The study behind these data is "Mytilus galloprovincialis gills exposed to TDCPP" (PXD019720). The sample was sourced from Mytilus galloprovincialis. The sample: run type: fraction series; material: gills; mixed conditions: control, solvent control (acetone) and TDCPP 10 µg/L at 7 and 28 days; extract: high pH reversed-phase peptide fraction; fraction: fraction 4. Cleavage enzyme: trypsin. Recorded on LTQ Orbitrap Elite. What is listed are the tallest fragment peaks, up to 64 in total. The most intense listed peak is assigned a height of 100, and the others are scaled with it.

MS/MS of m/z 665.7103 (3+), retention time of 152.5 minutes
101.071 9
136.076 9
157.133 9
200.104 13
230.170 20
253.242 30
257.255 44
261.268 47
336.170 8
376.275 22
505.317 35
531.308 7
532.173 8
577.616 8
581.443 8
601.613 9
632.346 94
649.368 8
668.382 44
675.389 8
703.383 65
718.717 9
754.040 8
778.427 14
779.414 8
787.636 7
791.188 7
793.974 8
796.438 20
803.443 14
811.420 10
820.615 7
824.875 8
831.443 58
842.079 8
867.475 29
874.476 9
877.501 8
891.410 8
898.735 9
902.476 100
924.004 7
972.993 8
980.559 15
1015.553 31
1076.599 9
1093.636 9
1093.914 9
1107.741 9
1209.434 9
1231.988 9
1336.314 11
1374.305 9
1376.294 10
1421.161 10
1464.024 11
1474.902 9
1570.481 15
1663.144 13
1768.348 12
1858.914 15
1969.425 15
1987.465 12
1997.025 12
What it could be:
* [TMT6plex]-ATTEAQAIIAQYEK[TMT6plex] - 99%
Mods: a TMT 6/10/11-plex tag on the N-terminus and a TMT 6/10/11-plex tag on K14
Molecular formula: C83[13C]8H149N19[15N]2O28
Matched intensity: 56%
Bonds covered: 10 of 13
Protein's organism: Mytilus galloprovincialis
Residues whose order the peaks leave open: A1-E4
Assigned peaks:
  101.071 Q immonium
  136.076 Y immonium
  200.104 internal AQ
  230.170 intact tag
  376.275 y1+
  505.317 y2+
  632.346 b4+
  668.382 y3+
  675.389 a5+
  703.383 b5+
  778.427 y4-H2O+
  779.414 y4-NH3+
  796.438 y4+
  803.443 a6+
  831.443 b6+
  867.475 y5+
  874.476 a7+
  902.476 b7+
  980.559 y6+
  1015.553 b8+
  1093.636 y7+